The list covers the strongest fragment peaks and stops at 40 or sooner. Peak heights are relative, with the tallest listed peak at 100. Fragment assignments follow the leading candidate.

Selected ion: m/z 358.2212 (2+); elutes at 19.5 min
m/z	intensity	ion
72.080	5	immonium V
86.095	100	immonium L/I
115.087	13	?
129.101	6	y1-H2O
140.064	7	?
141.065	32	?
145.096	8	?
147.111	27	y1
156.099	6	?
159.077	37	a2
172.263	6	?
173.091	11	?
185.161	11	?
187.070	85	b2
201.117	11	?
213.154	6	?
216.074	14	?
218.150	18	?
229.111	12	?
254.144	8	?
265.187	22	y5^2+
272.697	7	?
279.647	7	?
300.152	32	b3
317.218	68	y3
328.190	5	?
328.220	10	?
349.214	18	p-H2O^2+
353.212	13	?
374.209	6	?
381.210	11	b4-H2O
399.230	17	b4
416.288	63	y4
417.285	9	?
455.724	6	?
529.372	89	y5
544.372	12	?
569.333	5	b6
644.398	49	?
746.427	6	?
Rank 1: GELVAVK (65%)
Observed mass: 714.428 Da

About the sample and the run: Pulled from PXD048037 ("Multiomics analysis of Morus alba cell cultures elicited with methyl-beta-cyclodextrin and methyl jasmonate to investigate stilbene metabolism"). The sample was prepared from Morus alba. Experimental condition: material: suspension culture cells; extract: total protein, phenol extraction, tryptic digest. Protease for the digest: trypsin. Acquisition details: instrument 6550 iFunnel Q-TOF LC/MS, fragmentation CID.